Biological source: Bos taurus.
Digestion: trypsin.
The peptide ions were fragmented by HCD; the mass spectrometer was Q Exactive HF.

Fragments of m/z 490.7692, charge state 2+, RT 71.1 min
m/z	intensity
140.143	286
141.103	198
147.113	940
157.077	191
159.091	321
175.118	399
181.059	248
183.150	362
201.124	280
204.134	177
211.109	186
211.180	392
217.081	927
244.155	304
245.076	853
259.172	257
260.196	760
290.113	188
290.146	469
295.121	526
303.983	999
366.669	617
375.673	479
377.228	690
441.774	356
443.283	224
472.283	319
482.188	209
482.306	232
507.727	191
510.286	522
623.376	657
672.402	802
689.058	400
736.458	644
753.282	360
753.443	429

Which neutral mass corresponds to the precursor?
The expression (m/z − 1.00728) × 2 evaluates to 979.524 Da.

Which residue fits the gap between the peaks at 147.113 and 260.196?
That is a gap of 113.083, so it matches leucine or isoleucine (L/I) (residue mass 113.084).

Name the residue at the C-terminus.
Residue: lysine (K).

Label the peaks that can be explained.
147.11: y1+ +K
260.20: y2+ +I
510.29: y4+ +SY
623.38: y5+ +L
736.46: y6+ +L
245.08: b2+ +DE
217.08: a2+

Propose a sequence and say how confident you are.
DELLSYIK, high

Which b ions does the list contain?
b2.

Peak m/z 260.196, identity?
It is y2+ at m/z 260.196: the last 2 residues (IK), charge 1+.

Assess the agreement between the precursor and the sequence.
Error +1.3 ppm vs. calculated m/z 490.7686.